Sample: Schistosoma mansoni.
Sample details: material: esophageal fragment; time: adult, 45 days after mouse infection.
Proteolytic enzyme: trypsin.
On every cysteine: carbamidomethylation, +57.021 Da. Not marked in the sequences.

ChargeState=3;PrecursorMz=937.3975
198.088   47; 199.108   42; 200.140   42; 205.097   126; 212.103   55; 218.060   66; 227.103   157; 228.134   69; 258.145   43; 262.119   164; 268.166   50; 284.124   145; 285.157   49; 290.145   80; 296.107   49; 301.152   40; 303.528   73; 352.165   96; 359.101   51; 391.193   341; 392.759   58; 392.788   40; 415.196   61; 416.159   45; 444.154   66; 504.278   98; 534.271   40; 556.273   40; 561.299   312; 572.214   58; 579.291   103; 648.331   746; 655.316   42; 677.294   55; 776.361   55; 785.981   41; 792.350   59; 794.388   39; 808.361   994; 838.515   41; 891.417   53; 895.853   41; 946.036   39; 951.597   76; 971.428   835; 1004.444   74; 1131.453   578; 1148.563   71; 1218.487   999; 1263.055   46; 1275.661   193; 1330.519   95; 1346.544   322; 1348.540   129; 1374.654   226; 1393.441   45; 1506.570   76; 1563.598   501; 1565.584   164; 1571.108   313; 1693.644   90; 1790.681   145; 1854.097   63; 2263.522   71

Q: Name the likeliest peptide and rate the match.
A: GFFNLDVNNPEGCQSCYCSGLTDR
Estimated probability: 90%

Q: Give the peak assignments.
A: 1218.487 is y10 | 808.361 is y7 | 971.428 is y8 | 648.331 is y6 | 1131.453 is y9 | 1563.598 is y13 | 391.193 is y3 | 1346.544 is y11 | 561.299 is y5 | 262.119 is internal-FN | 227.103 is internal-PE | 284.124 is internal-PEG | 205.097 is b2 | 579.291 is b5 | 504.278 is y4 | 352.165 is b3 | 290.145 is y2 | 1506.570 is y12 | 1004.444 is b9-NH3 | 228.134 is internal-NL | 218.060 is internal-GC | 444.154 is internal-PEGC | 572.214 is internal-PEGCQ | 677.294 is b6-NH3 | 776.361 is b7-NH3 | 212.103 is internal-NP | 258.145 is internal-SGL | 199.108 is internal-PE-CO | 200.140 is internal-NL-CO

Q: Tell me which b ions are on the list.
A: b2, b3 and b5.